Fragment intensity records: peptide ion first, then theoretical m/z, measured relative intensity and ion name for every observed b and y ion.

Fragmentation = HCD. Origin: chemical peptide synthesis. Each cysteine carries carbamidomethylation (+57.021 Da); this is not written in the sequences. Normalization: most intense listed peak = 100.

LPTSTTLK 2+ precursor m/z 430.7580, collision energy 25
[
147.113 : 4 = y1
211.144 : 6 = b2
260.197 : 1 = y2
312.192 : 1 = b3
325.690 : 1 = y6²⁺
374.216 : 100 = y7²⁺
399.224 : 1 = b4
462.292 : 1 = y4
549.324 : 4 = y5
601.319 : 1 = b6
650.372 : 21 = y6
747.425 : 22 = y7
]

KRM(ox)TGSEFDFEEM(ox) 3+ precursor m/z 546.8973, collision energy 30
[
166.053 : 100 = y1
295.096 : 12 = y2
403.695 : 5 = b7²⁺
477.229 : 7 = b8²⁺
534.743 : 44 = b9²⁺
608.277 : 20 = b10²⁺
672.798 : 28 = b11²⁺
737.319 : 15 = b12²⁺
806.383 : 3 = b7
953.451 : 2 = b8
1068.478 : 5 = b9
]

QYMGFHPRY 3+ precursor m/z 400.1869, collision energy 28
[
182.081 : 3 = y1
218.121 : 3 = y3²⁺
286.651 : 29 = y4²⁺
292.129 : 1 = b2
338.182 : 3 = y2
360.185 : 4 = y5²⁺
388.696 : 48 = y6²⁺
435.235 : 100 = y3
454.216 : 36 = y7²⁺
509.240 : 1 = b8²⁺
535.747 : 4 = y8²⁺
572.294 : 23 = y4
719.362 : 3 = y5
776.384 : 14 = y6
907.424 : 1 = y7
]

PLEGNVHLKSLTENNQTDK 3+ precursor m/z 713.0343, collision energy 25
[
147.113 : 5 = y1
211.144 : 21 = b2
262.140 : 4 = y2
340.187 : 9 = b3
363.187 : 4 = y3
374.193 : 5 = b7²⁺
430.735 : 3 = b8²⁺
494.782 : 14 = b9²⁺
538.298 : 9 = b10²⁺
594.840 : 8 = b11²⁺
605.289 : 2 = y5
610.320 : 3 = b6
639.320 : 10 = y11²⁺
645.364 : 4 = b12²⁺
695.862 : 5 = y12²⁺
709.886 : 5 = b13²⁺
719.332 : 6 = y6
747.378 : 4 = b7
764.392 : 6 = y13²⁺
813.926 : 3 = y14²⁺
848.374 : 9 = y7
860.462 : 5 = b8
870.947 : 3 = y15²⁺
887.958 : 2 = b16²⁺
899.458 : 31 = y16²⁺
938.482 : 3 = b17²⁺
949.422 : 19 = y8
963.979 : 100 = y17²⁺
995.995 : 7 = b18²⁺
1020.521 : 39 = y18²⁺
1062.506 : 6 = y9
1149.538 : 14 = y10
1277.633 : 8 = y11
1390.717 : 3 = y12
1527.776 : 2 = y13
]